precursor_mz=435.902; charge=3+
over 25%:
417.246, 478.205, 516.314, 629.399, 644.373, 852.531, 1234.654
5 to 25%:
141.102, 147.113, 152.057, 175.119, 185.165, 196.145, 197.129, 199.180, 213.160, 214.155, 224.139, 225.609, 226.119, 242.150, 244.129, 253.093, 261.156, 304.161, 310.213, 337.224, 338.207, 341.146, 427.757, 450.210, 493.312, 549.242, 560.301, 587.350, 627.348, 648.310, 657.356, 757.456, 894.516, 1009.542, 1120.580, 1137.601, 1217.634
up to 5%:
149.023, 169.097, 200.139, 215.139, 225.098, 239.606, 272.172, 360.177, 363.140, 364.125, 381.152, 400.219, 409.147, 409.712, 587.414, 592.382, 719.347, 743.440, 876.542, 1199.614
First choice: APQDHIGAVLER
Confidence: near certain, 99%
Also possible: none close
Modifications: none; Molecular formula: C56H92N18O18; Calculated monoisotopic mass: 1304.6837 Da; Matched intensity: 64%; Cleavages seen: 11 of 11; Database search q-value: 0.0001; From protein: Nucleolar GTP-binding protein 2 (Gnl2, Q99LH1); Measured neutral mass: 1304.684 Da; Stretches of unproven order: none
Peak assignments:
mz,ion
644.373,y6
417.246,y3
1234.654,y11
516.314,y4
478.205,internal PQDH
1120.580,y10-NH3
175.119,y1
185.165,internal VL-CO
757.456,y7
560.301,y10-H2O++
587.350,y5
226.119,internal PQ
648.310,internal PQDHIG
1009.542,y9
894.516,y8
1137.601,y10
141.102,a2
304.161,y2
549.242,b5
213.160,internal VL
1217.634,y11-NH3
253.093,internal DH
341.146,internal PQD
242.150,internal IGA
627.348,y6-NH3
381.152,internal QDH
169.097,b2
400.219,y3-NH3
225.098,internal DH-CO
719.347,b7
360.177,b7++

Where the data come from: The sample was obtained from Mus musculus. The sample: material: RNA pull-down eluate from differentiated neuronal cell lysate; extract: desthiobiotinylated RNA affinity purification. Proteins were cut into peptides with trypsin. Data acquired on Q Exactive HF. Processing: isotope clusters collapsed and converted to charge 1; other peaks left as measured.